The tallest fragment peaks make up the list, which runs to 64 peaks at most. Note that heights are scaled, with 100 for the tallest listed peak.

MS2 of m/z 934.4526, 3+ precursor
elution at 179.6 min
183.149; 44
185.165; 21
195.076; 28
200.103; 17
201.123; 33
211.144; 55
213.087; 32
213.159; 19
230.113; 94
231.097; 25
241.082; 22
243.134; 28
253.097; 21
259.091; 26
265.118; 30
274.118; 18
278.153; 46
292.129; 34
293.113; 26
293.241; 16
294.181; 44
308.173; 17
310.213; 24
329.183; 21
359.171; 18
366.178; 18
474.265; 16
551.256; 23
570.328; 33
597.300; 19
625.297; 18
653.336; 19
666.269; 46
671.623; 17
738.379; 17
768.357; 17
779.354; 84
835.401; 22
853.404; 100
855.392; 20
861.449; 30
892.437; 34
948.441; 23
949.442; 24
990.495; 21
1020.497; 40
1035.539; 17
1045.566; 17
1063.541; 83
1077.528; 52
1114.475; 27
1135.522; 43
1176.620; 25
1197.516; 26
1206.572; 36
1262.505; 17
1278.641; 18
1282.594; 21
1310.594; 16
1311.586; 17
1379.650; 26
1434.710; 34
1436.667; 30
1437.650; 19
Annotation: 278.153 (y2+), 653.336 (y5+), 768.357 (y6+), 855.392 (y7+), 1114.475 (y10+), 230.113 (b2+), 329.183 (b3+), 948.441 (b9+), 1197.516 (y11-CH4SO+), 1310.594 (y12-CH4SO+), 213.087 (b2-NH3+), 949.442 (b9+ isotope), 1311.586 (y12-CH4SO+ isotope)
Leading candidate: TQVSFDAQAPLVGILM(ox)GSDSDFDIMK - 0.90
Formula: C122H193N29O42S2
Monoisotopic mass: 2800.3299 Da
Backbone bonds with an ion: 8 of 25
Species: Chlorobaculum tepidum
Precursor neutral mass: 2800.336 Da
Residues whose order the peaks leave open: T1-Q2, S4-A9, P10-M16, G17-D19, F22-I24, M25-K26
Looks chimeric with: TSELGHLDPLLEEYESEYQYLFK (3+, m/z 935.11): 294.181 (y2+), 570.328 (y4+), 625.297 (b6+), 738.379 (b7+), 853.404 (b8+), 861.449 (y6+), 990.495 (y7+), 1063.541 (b10+), 1077.528 (y8+), 1176.620 (b11+), 1206.572 (y9+), 1434.710 (b13+)

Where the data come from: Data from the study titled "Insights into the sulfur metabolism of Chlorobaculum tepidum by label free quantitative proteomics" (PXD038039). Sample source (organism): Chlorobaculum tepidum TLS. Experimental condition: material: whole cell lysate; time: 40 hours post incubation. Digestion enzyme: trypsin. Peptide fragmentation: HCD.